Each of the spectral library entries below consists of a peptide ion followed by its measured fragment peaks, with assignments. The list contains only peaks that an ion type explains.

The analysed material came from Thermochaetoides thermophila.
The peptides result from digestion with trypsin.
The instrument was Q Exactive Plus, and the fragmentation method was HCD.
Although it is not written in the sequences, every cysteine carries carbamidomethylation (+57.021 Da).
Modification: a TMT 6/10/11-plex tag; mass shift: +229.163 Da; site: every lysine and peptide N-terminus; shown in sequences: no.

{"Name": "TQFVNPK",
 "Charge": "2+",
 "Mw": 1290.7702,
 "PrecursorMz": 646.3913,
 "ions": {"961.566": [171, "y6"],"944.536": [76, "y6-NH3"],"833.506": [204, "y5"],"819.455": [719, "b5"],"791.462": [80, "a5"],"705.412": [419, "b4"],"686.438": [202, "y4"],"677.418": [89, "a4"],"637.880": [397, "prec-NH3(2+)"],"637.386": [198, "prec-H2O(2+)"],"606.344": [385, "b3"],"587.370": [464, "y3"],"578.349": [160, "a3"],"570.344": [54, "y3-NH3"],"569.360": [25, "y3-H2O"],"473.327": [999, "y2"],"459.275": [236, "b2"],"441.265": [29, "b2-H2O"],"431.281": [40, "a2"],"376.275": [180, "y1"],"331.217": [254, "b1"],"303.222": [91, "a1"],"230.170": [603, "cleaved tag"]}}
Conf.: almost certain

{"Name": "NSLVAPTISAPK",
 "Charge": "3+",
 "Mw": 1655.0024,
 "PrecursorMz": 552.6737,
 "ions": {"1094.638": [15, "b9-H2O"],"942.583": [27, "y7"],"912.534": [174, "b7"],"894.523": [155, "b7-H2O"],"884.539": [16, "a7"],"845.532": [37, "y6"],"744.481": [57, "y5"],"714.433": [881, "b5"],"686.439": [33, "a5"],"643.397": [498, "b4"],"631.397": [330, "y4"],"615.401": [31, "a4"],"613.386": [16, "y10(2+)"],"544.367": [84, "y3"],"544.328": [184, "b3"],"516.333": [29, "a3"],"473.327": [999, "y2"],"431.244": [49, "b2"],"399.223": [19, "int PTIS"],"376.275": [136, "y1"],"284.195": [14, "int LVA"],"270.144": [21, "int APT"],"252.134": [31, "int APT-H2O"],"237.167": [152, "y2(2+)"],"230.170": [95, "cleaved tag"],"199.107": [69, "int PT"],"181.097": [80, "int PT-H2O"],"171.112": [50, "int VA"],"169.097": [12, "int AP"]}}
Conf.: almost certain

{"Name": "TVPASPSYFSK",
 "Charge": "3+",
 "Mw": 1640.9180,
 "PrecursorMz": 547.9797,
 "ions": {"1032.555": [129, "b8"],"1004.560": [60, "a8"],"957.524": [76, "y6"],"869.492": [270, "b7"],"860.470": [282, "y5"],"851.480": [328, "b7-H2O"],"842.457": [54, "y5-H2O"],"841.493": [42, "a7"],"773.438": [331, "y4"],"685.407": [838, "b5"],"667.397": [259, "b5-H2O"],"657.411": [166, "a5"],"610.375": [863, "y3"],"598.375": [454, "b4"],"592.365": [38, "y3-H2O"],"570.379": [65, "a4"],"479.263": [52, "y6(2+)"],"463.307": [999, "y2"],"430.285": [542, "b2"],"402.291": [58, "a2"],"376.275": [437, "y1"],"348.154": [52, "int PSY"],"331.217": [100, "b1"],"330.144": [69, "int PSY-H2O"],"230.170": [267, "cleaved tag"],"185.092": [125, "int SP"],"167.081": [121, "int SP-H2O"],"157.097": [83, "int SP-CO"],"136.075": [622, "Y immonium"],"120.080": [226, "F immonium"]}}
Conf.: almost certain

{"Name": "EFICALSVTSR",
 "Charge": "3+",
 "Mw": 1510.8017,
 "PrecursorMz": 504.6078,
 "ions": {"1032.538": [33, "b7-H2O"],"963.512": [23, "b6"],"893.450": [99, "y8"],"850.432": [404, "b5"],"822.437": [79, "a5"],"779.395": [384, "b4"],"751.400": [67, "a4"],"733.419": [287, "y7"],"715.407": [41, "y7-H2O"],"662.382": [380, "y6"],"619.364": [580, "b3"],"591.369": [83, "a3"],"549.298": [999, "y5"],"532.268": [19, "y5-NH3"],"531.287": [43, "y5-H2O"],"506.280": [657, "b2"],"478.285": [62, "a2"],"462.266": [242, "y4"],"363.198": [235, "y3"],"359.212": [153, "b1"],"346.171": [71, "y3-NH3"],"262.150": [33, "y2"],"245.124": [52, "y2-NH3"],"232.074": [28, "int CA"],"230.170": [38, "cleaved tag"],"204.080": [31, "int CA-CO"],"201.123": [40, "int LS"],"189.086": [18, "int TS"],"187.107": [33, "int SV"],"175.119": [104, "y1"],"159.112": [60, "int SV-CO"],"158.092": [31, "y1-NH3"],"133.043": [265, "C(cam) immonium"],"120.080": [52, "F immonium"]}}
Conf.: almost certain